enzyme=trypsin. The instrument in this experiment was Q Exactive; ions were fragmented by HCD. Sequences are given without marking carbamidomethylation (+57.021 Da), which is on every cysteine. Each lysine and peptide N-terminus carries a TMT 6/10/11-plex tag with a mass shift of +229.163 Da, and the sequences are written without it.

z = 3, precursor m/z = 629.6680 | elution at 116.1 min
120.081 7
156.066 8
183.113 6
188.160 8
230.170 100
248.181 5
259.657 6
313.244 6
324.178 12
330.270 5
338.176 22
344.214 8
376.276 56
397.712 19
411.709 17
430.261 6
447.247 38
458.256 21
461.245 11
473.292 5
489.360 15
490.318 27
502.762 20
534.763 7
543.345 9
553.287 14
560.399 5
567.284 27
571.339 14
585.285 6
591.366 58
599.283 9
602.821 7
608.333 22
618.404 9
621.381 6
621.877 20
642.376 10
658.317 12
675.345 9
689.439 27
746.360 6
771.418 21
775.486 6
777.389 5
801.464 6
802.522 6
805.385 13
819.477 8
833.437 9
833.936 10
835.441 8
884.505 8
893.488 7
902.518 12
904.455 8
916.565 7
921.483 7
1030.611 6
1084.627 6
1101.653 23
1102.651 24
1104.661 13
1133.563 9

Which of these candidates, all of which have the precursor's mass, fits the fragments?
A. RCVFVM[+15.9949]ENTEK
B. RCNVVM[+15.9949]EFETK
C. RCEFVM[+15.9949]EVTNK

C, sequence RCEFVM[+15.9949]EVTNK.

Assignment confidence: 0.99
Annotated peaks: 230.170 cleaved tag; 591.366 y3; 376.276 y1; 490.318 y2; 338.176 b3++; 608.333 parent-CH4SO+++; 411.709 b4++; 805.385 b4-NH3; 902.518 y6-CH4SO; 658.317 b3-NH3; 461.245 b5++; 1133.563 b7-CH4SO; 675.345 b3; 599.283 b7++; 819.477 y5; 904.455 b5-NH3; 921.483 b5; 120.081 F immonium; 534.763 b6++; 893.488 a5; 801.464 y5-H2O; 473.292 y2-NH3
Likely also present: NNIAEIK/2 at m/z 630.39, with 458.256 b2; 489.360 y2; 571.339 b3; 618.404 y3; 642.376 b4; 689.439 y4; 771.418 b5; 802.522 y5; 884.505 b6; 916.565 y6